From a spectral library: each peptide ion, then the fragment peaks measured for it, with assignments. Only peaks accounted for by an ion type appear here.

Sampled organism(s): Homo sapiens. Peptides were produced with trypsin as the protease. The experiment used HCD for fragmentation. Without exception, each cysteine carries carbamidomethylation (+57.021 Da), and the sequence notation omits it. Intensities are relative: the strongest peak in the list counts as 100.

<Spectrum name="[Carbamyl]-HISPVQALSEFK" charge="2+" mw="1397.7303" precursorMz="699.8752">
<mz_array>120.081 129.102 130.086 147.113 153.077 169.134 181.072 197.128 200.103 201.123 266.161 294.156 294.180 313.187 325.187 363.177 381.188 396.224 405.213 412.218 423.223 509.307 510.255 596.339 623.339 694.376 759.378 776.401 804.425 805.408 822.434 872.454 921.505 1018.556 1087.576 1105.587 1218.672</mz_array>
<intensity_array>6 11 7 12 60 6 100 5 4 4 5 46 28 5 22 4 14 27 5 8 5 10 27 17 18 21 6 4 4 8 14 4 5 53 4 54 17</intensity_array>
<ann>"imm. F" "y1-H2O" "y1-NH3" "y1" "a1" "int(PV-CO)" "b1" "int(PV)" "int(QA)" "int(IS)" "a2" "b2" "y2" "int(QAL)" "int(PVQ)" "b3-H2O" "b3" "int(PVQA)" "y3-H2O" "int(SPVQ)" "y3" "int(PVQAL)" "y4" "int(PVQALS)" "y5" "y6" "b7-NH3" "b7" "y7-H2O" "y7-NH3" "y7" "b8-NH3" "y8" "y9" "y10-H2O" "y10" "y11"</ann>
</Spectrum>
Probability: 0.99

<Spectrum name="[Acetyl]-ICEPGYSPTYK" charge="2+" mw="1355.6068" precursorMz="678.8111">
<mz_array>128.107 129.102 130.086 133.043 136.075 147.113 155.081 181.097 185.092 199.107 262.085 288.137 290.080 310.176 316.132 318.144 405.175 411.223 445.174 456.726 490.265 508.276 595.307 758.369 815.391 894.434 912.445 1023.474 1041.488 1201.520</mz_array>
<intensity_array>66 21 14 10 27 18 9 7 5 5 6 22 11 14 23 5 12 5 5 14 11 59 25 8 17 8 100 12 13 7</intensity_array>
<ann>"a1" "y1-H2O" "y1-NH3" "imm. C(cam)" "imm. Y" "y1" "int(PG)" "int(PT-H2O)" "int(SP)" "int(PT)" "int(CE-CO)" "a2" "int(CE)" "y2" "b2" "int(PGY)" "int(PGYS)" "y3" "b3" "y8++" "y4-H2O" "y4" "y5" "y6" "y7" "y8-H2O" "y8" "y9-H2O" "y9" "y10"</ann>
</Spectrum>
Probability: 0.99